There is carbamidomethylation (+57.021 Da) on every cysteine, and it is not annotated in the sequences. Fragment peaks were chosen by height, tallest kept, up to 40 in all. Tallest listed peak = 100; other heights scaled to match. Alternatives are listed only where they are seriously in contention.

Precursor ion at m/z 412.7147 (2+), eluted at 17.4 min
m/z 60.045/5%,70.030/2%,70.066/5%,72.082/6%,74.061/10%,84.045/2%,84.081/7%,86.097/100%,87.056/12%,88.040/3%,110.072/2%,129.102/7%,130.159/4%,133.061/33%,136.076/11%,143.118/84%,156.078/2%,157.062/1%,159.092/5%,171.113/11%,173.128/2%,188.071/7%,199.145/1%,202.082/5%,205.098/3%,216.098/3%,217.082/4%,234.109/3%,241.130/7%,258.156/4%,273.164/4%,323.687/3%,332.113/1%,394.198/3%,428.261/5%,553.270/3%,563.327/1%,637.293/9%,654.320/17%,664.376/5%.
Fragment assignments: immonium T = 74.061 | immonium L/I = 86.097 | immonium N = 87.056 | y1 = 133.061 | immonium Y = 136.076 | a2 = 143.118 | b2 = 171.113 | y2-H2O = 216.098 | y2-NH3 = 217.082 | y2 = 234.109 | internal TR = 258.156 | b4 = 428.261 | y4 = 553.270 | y5-NH3 = 637.293 | y5 = 654.320
Potential peptides:
1) GLTRYTN: 99%
Mods: none
Formula: C35H57N11O12
Theoretical neutral mass: 823.4188 Da
Error: -4.8 ppm
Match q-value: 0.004
Taxon: Bos taurus
Precursor neutral mass: 823.415 Da
Residues whose order the peaks leave open: G1-L2

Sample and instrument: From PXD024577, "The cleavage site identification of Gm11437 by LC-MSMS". Sample organism: Mus musculus. The sample: strain: Sf9 cells; material: purified protein from culture medium (gel band); genotype: expression of mouse Gm11437-FLAG-His; extract: in-gel digestion. The digestion used chymotrypsin. The instrument used was Q Exactive.